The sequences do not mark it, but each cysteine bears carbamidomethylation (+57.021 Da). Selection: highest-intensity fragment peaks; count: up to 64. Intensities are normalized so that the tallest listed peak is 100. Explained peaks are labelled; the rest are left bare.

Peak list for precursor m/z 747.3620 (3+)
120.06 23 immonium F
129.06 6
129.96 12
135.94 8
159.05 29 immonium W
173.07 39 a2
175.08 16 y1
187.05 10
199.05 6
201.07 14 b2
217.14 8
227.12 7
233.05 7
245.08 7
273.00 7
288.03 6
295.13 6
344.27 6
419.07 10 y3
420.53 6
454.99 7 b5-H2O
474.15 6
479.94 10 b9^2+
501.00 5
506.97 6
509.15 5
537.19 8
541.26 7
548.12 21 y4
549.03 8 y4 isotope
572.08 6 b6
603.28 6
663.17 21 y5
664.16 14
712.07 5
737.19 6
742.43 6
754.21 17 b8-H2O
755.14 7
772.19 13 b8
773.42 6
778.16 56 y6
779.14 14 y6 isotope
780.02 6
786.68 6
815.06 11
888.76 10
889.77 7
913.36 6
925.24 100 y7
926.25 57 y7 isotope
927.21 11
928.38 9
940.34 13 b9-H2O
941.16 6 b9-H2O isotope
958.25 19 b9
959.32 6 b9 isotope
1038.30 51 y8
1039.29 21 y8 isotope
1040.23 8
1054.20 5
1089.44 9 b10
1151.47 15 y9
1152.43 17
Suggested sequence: TVSNAVEAWMLLFDDEMLR
Reliability: confident, 99%
Molecular formula: C99H154N24O31S2; Precursor error: -0.5 ppm; Matched intensity: 68%; Cleavages seen: 12 of 18; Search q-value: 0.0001; Precursor neutral mass: 2239.064 Da

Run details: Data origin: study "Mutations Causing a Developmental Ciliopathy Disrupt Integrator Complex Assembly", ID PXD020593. The study covers Drosophila melanogaster and Homo sapiens. Experimental condition: strain: S2. The enzyme used for digestion was trypsin. Spectra from Orbitrap Fusion. Expect fragment mass errors of up to 0.5 m/z.